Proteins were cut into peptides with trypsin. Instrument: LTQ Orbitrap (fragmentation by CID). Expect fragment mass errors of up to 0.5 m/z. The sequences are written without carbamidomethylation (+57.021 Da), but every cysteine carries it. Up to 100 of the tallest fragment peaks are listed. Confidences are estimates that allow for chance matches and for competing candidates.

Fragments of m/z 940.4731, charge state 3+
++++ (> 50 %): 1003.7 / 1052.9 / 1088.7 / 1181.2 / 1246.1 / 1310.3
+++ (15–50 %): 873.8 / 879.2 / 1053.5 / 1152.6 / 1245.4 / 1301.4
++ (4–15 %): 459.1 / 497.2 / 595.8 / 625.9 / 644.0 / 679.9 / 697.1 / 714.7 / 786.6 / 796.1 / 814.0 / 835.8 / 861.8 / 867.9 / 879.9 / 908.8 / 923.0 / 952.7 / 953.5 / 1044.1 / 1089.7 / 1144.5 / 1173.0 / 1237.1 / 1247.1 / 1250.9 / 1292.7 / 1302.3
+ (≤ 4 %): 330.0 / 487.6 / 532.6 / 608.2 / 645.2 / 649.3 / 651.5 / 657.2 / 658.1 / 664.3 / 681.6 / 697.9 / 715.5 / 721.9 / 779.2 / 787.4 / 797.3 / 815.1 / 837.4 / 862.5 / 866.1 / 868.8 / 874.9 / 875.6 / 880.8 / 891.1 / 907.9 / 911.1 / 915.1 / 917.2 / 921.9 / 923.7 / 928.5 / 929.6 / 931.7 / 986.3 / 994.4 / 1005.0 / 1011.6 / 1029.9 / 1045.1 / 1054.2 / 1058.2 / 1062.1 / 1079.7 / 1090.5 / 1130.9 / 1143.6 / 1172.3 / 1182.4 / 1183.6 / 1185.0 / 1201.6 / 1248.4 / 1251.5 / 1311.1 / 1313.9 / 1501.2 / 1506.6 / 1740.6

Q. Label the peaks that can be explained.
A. 657.2 -> y13^2+, 721.9 -> y14^2+ +E, 835.8 -> y16^2+ +VE, 879.2 -> y17^2+ +S, 953.5 -> y18^2+ +F, 1003.7 -> y19^2+ +T, 1052.9 -> y20^2+ +V, 1088.7 -> y21^2+ +A, 1152.6 -> y22^2+ +Q, 1181.2 -> y23^2+ +G, 1246.1 -> y24^2+ +E, 1310.3 -> y25^2+ +E, 873.8 -> y25^3+, 459.1 -> b4, 644.0 -> b6 +GQ, 814.0 -> b8 +AV, 1248.4 -> b12, 1506.6 -> b14 +EE, 917.2 -> b17^2+ +GNR, 1144.5 -> b22^2+, 1201.6 -> b23^2+ +N, 1250.9 -> b24^2+ +V, 697.1 -> b7-H2O, 796.1 -> b8-H2O, 867.9 -> y25-H2O^3+ or y25-NH3^3+, 645.2 -> b6 iso1, 697.9 -> b7-H2O iso1, 815.1 -> b8 iso1

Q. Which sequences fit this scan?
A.
- SLEEGQAVTFSVEEGNRGPQATNVTKA (very high)